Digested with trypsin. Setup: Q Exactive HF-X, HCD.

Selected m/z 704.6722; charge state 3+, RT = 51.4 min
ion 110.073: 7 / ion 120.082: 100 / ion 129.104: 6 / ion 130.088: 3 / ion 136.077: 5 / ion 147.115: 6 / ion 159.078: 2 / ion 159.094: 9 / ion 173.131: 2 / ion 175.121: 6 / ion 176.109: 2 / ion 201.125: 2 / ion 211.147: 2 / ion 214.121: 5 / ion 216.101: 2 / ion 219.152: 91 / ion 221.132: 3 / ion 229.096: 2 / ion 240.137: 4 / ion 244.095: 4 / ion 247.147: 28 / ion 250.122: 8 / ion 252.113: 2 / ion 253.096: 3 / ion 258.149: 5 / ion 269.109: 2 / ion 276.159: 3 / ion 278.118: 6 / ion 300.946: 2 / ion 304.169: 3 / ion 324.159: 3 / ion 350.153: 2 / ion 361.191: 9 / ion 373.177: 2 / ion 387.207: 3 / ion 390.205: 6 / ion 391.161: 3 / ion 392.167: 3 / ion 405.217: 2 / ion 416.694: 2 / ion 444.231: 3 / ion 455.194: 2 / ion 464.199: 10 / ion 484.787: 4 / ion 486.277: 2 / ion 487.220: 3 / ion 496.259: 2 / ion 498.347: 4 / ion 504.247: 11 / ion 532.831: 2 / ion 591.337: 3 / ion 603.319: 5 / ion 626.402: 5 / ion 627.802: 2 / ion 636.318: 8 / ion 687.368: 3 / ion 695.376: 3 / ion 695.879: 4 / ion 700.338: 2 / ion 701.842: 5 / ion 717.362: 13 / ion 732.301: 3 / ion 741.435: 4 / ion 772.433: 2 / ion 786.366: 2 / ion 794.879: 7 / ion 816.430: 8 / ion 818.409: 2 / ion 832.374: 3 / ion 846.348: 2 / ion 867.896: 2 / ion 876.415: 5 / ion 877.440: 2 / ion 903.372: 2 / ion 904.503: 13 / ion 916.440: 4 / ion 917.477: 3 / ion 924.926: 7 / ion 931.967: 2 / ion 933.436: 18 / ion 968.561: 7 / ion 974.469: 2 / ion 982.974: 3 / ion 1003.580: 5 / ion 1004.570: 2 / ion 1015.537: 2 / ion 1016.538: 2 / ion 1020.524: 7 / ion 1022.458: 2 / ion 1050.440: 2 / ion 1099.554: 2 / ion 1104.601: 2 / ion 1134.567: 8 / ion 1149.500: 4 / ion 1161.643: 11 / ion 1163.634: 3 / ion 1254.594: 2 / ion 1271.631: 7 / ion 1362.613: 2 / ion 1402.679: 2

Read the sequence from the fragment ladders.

Charge 3+ and m/z 704.6722 put the neutral mass of the precursor at 2110.995 Da.

y fragments, read from the C-terminus, starting with one water and one proton (19.018):
y1 147.115: +128.097 = K
y2 276.159: +129.044 = E
y3 390.205: +114.046 = N
y4 504.247: +114.042 = N
y5 603.319: +99.072 = V
y6 717.362: +114.043 = N
y7 816.430: +99.068 = V
y9 1020.524: +204.094 = a gap, perhaps F + G
y10 1134.567: +114.043 = N
y11 1271.631: +137.064 = H
y12 1402.679: +131.048 = M
Beyond the last y ion, up to the whole peptide (MH+): 709.32 = residues not identified by this step

From the N-terminus, the b series, with one proton (1.007) as its origin:
b2 247.147: +246.140 = a gap, perhaps F + V
b3 361.191: +114.044 = N
b? 1149.500: +788.309 = residues not identified by this step

From b 361.191, y 1402.679 and the neutral mass: 349.14 = a gap, perhaps W + Y
From b 1149.500, y 1020.524 and the neutral mass: 57.01 = G
From b 1149.500, y 816.430 and the neutral mass: 147.08 = F

That gives (246.140 Da)N(349.14 Da)MHNGFVNVNNEK; these steps do not settle the rest.

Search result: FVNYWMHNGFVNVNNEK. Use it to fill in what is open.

246.140: FV, 246.137 by calculation
349.14: YW, 349.143 by calculation
The peptide's calculated mass is 2110.968 Da.

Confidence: almost certain
Labelled peaks:
* 110.073 = Imm-H
* 120.082 = Imm-F
* 129.104 = y1-H2O
* 130.088 = y1-NH3
* 136.077 = Imm-Y
* 147.115 = y1
* 159.094 = Imm-W
* 214.121 = internal VN
* 216.101 = internal NE-CO
* 219.152 = a2
* 229.096 = internal NN
* 244.095 = internal NE
* 247.147 = b2
* 250.122 = internal NY-CO
* 252.113 = internal HN
* 258.149 = y2-H2O
* 269.109 = internal MH
* 276.159 = y2
* 278.118 = internal NY
* 304.169 = internal GFV
* 350.153 = internal YW
* 361.191 = b3
* 373.177 = y3-NH3
* 390.205 = y3
* 455.194 = internal WMH
* 464.199 = internal NYW
* 487.220 = y4-NH3
* 504.247 = y4
* 603.319 = y5
* 627.802 = y11-NH3²⁺
* 636.318 = y11²⁺
* 700.338 = y6-NH3
* 701.842 = y12²⁺
* 717.362 = y6
* 786.366 = y13-NH3²⁺
* 794.879 = y13²⁺
* 816.430 = y7
* 867.896 = y14-NH3²⁺
* 876.415 = y14²⁺
* 924.926 = y15-NH3²⁺
* 933.436 = y15²⁺
* 982.974 = y16²⁺
* 1020.524 = y9
* 1134.567 = y10
* 1149.500 = b9
* 1254.594 = y11-NH3
* 1271.631 = y11
* 1402.679 = y12